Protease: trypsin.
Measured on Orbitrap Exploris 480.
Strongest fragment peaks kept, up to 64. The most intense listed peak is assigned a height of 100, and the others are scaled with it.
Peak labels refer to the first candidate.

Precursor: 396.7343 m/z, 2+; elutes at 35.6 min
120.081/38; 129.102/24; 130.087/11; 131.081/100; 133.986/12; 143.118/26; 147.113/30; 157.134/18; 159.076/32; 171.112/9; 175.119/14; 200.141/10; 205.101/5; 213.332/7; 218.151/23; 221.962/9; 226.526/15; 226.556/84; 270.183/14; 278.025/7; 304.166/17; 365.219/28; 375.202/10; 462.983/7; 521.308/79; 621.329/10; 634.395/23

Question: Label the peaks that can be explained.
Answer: 147.113 is y1 | 218.151 is y2 | 365.219 is y3 | 521.308 is y5 | 634.395 is y6 | 159.076 is b2 | 129.102 is y1-H2O | 130.087 is y1-NH3 | 200.141 is y2-H2O | 131.081 is a2 | 143.118 is int. IG-CO | 171.112 is int. IG | 270.183 is int. IGV | 304.166 is int. GVF | 375.202 is int. GVFA | 120.081 is imm F

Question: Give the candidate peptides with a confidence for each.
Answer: SAIGVFAK (prob. 99%)

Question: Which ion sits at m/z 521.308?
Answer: The signal at m/z 521.308 corresponds to y5, namely the last 5 residues (GVFAK), charge 1+.

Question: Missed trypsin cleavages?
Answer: Missed cleavages: none.

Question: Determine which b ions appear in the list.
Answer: b2.